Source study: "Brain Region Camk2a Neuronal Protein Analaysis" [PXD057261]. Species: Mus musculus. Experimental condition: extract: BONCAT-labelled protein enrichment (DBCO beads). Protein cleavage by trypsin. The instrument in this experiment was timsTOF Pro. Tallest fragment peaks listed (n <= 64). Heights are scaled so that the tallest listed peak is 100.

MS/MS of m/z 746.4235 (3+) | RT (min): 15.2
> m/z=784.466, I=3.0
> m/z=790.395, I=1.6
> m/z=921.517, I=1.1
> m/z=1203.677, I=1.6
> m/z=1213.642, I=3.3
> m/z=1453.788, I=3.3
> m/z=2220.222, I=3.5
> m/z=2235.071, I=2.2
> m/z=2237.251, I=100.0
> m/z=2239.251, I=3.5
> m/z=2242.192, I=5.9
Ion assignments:
y7 784.466
b8 921.517
y11 1203.677
b13 1453.788
precursor 2237.251
Proposed sequence: (pyro)-QVRPVTEKLPANHPLLTGQR (uncertain)
Precursor neutral mass: 2236.249 Da